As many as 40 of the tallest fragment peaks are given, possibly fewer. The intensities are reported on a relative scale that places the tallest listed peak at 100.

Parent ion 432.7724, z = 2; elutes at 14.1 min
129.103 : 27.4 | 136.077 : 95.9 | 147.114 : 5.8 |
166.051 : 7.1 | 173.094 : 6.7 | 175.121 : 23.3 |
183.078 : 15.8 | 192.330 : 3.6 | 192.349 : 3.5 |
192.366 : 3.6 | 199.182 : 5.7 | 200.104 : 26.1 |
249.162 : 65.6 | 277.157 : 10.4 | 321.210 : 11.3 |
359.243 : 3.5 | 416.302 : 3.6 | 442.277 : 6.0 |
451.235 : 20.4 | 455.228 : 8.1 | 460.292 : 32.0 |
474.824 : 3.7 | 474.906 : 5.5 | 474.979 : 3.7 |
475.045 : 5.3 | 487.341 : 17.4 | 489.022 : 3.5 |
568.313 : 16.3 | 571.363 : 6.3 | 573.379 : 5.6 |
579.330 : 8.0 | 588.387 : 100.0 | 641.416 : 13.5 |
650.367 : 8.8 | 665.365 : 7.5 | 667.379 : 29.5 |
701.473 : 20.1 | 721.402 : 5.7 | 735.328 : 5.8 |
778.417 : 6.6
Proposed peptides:
* YLTALRK, probability 0.98
Molecular formula: C40H69N11O10; Calculated monoisotopic mass: 863.5229 Da; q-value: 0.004; Protein: DNA repair endonuclease XPF (ERCC4, Q92889); Location: 619-625; Protein's organism: Homo sapiens; Stretches of unproven order: L5-R6
Marked peaks:
588.387 → y5
136.077 → imm Y
249.162 → a2
129.103 → y1-H2O
701.473 → y6
487.341 → y4
277.157 → b2
173.094 → TA internal
571.363 → y5-NH3
147.114 → y1
416.302 → y3

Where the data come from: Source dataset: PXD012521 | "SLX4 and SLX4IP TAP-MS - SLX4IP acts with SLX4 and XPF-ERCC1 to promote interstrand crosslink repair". The sample was obtained from Homo sapiens. Conditions of this sample: strain: HEK293T; material: cells; genotype: stable expression of C-terminal SFB-tagged SLX4IP; treatment: mitomycin C; dose: 100 ng/ml; time: 24 h; extract: tandem affinity purification (streptavidin and S-protein beads). Digested with trypsin. The instrument was Q Exactive, and the fragmentation method was HCD.